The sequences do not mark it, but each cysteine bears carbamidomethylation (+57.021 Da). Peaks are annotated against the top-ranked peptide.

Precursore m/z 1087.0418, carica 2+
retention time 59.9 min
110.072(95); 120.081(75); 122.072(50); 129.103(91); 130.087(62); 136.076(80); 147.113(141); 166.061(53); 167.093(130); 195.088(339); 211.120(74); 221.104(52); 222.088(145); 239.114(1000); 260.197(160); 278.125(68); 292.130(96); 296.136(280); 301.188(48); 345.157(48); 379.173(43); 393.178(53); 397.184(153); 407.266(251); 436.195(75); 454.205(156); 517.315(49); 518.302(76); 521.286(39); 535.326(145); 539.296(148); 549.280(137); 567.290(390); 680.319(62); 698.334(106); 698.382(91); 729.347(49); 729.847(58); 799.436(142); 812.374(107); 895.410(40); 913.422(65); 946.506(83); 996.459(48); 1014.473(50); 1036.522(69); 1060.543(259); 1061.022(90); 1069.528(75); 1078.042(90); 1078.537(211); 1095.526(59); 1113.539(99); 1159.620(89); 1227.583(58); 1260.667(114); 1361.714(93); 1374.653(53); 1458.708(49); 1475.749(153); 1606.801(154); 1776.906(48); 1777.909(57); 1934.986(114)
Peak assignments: 147.113 -> y1; 260.197 -> y2; 407.266 -> y3; 535.326 -> y4; 799.436 -> y6; 946.506 -> y7; 1060.543 -> y8; 1159.620 -> y9; 1260.667 -> y10; 1361.714 -> y11; 1475.749 -> y12; 1606.801 -> y13; 1776.906 -> y15; 1934.986 -> y17; 1036.522 -> y18^2+; 239.114 -> b2; 296.136 -> b3; 397.184 -> b4; 454.205 -> b5; 567.290 -> b6; 698.334 -> b7; 812.374 -> b8; 913.422 -> b9; 1014.473 -> b10; 1113.539 -> b11; 1227.583 -> b12; 1374.653 -> b13; 129.103 -> y1-H2O; 130.087 -> y1-NH3; 517.315 -> y4-H2O; 518.302 -> y4-NH3; 221.104 -> b2-H2O; 278.125 -> b3-H2O; 379.173 -> b4-H2O; 436.195 -> b5-H2O; 549.280 -> b6-H2O; 680.319 -> b7-H2O; 895.410 -> b9-H2O; 996.459 -> b10-H2O; 1095.526 -> b11-H2O; 729.347 -> b14-H2O^2+; 729.847 -> b14-NH3^2+; 211.120 -> a2; 539.296 -> a6; 1078.042 -> precursor-H2O^2+; 1078.537 -> precursor-NH3^2+; 167.093 -> internal-HG-CO; 195.088 -> internal-HG; 292.130 -> internal-YQ; 393.178 -> internal-TYQ; 110.072 -> imm H; 120.081 -> imm F; 136.076 -> imm Y; 1777.909 -> y15 isotope
Sequence: THGTGIMNTTVNFTYQFLK
Confidence: near certain
Mods: none
Precursor mass error: +0.8 ppm
Intensity explained: 91%
Source protein: WASH complex subunit 4 (WASHC4, Q2M389)
Location: 829-847
Taxon: Homo sapiens
Measured neutral mass: 2172.069 Da

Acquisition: The specimen is from Homo sapiens. enzyme=trypsin. Fragment ions were generated by HCD.